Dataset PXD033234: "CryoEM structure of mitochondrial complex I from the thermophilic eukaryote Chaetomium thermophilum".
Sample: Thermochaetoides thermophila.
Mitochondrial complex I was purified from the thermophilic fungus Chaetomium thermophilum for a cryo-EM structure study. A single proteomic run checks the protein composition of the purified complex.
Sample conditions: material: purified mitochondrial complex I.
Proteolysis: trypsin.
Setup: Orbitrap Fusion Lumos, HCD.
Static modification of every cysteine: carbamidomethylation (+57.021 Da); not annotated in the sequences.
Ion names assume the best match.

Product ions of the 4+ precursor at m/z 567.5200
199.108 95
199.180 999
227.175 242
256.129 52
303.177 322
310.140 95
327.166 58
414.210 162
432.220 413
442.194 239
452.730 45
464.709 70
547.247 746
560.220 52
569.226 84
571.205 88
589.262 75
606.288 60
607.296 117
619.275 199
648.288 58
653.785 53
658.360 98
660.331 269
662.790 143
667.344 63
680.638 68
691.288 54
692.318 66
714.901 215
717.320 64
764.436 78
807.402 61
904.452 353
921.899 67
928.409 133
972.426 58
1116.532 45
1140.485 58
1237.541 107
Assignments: internal-PT (199.108), a2 (199.180), b2 (227.175), internal-PTG (256.129), y3 (303.177), internal-PTGA (327.166), y4-H2O (414.210), y4 (432.220), internal-PTGAD (442.194), y8^2 (452.730), y5 (547.247), internal-PTGADF (589.262), y11^2 (619.275), y12-H2O^2 (653.785), y6 (660.331), y12^2 (662.790), y7 (807.402), y8 (904.452), y17^2 (921.899), y18^2 (972.426), y10 (1140.485), y11 (1237.541)
Proposed peptides:
#1 LIPTGADFQSPPDPFIDEGAR, carrying an aluminium ion in place of three protons (+23.958 Da) at an undetermined site	0.90
Protein: NADH-ubiquinone oxidoreductase 49 kDa subunit-like protein (CTHT_0057080, G0SCG0); Taxon: Chaetomium thermophilum; Observed mass: 2266.051 Da